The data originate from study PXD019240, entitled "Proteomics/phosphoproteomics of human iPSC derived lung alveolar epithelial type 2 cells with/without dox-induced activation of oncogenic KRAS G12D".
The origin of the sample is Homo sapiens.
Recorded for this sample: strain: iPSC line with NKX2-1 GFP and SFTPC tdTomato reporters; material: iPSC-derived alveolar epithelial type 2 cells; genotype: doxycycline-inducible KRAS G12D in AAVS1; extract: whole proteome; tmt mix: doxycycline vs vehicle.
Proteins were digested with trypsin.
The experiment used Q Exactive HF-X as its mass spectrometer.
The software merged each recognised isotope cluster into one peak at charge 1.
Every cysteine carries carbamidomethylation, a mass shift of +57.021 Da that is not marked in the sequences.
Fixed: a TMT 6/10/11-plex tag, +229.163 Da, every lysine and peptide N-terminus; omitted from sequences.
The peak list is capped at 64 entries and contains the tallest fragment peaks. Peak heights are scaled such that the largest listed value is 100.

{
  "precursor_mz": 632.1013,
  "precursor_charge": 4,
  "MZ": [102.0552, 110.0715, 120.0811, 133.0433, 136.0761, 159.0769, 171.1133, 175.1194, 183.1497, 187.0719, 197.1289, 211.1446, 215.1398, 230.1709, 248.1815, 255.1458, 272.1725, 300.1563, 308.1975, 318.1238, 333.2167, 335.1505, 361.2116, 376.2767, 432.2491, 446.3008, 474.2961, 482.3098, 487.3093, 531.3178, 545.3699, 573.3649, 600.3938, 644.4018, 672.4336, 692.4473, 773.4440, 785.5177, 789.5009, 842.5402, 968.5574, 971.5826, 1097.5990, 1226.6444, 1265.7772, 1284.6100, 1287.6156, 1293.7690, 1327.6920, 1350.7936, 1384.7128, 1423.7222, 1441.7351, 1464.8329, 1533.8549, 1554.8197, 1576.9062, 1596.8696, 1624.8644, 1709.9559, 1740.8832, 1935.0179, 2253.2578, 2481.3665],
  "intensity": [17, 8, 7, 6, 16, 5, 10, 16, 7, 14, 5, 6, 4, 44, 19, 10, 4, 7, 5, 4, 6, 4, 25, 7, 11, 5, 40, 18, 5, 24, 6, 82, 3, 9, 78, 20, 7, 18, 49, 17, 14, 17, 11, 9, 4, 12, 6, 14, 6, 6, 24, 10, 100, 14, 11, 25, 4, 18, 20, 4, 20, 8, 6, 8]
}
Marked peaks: 175.1194 y1 +R; 335.1505 y2 +C; 968.5574 y5 +YKI; 1097.5990 y6 +E; 1226.6444 y7 +E; 1327.6920 y8 +T; 1384.7128 y9 +G; 1441.7351 y10 +G; 1554.8197 y11 +I; 1740.8832 y13 +GE; 361.2116 b1 +M; 474.2961 b2 +I; 573.3649 b3 +V; 672.4336 b4 +V; 785.5177 b5 +L; 842.5402 b6 +G; 971.5826 b7 +E; 318.1238 y2-NH3; 1423.7222 y10-H2O; 1935.0179 y15-H2O; 333.2167 a1; 446.3008 a2; 545.3699 a3; 159.0769 internal GT; 171.1133 internal LG; 187.0719 internal GE; 300.1563 internal LGE; 102.0552 imm(E); 133.0433 imm(C(cam)); 136.0761 imm(Y); 230.1709 whole tag
Plausible peptides: {"MIVVLGEIGGTEEYKICR": "99%"}
Calculated monoisotopic mass: 2524.3799 Da; Bond coverage: 15 of 17; Protein: ATP-citrate synthase (ACLY, P53396); Taxon: Homo sapiens; Observed mass: 2524.376 Da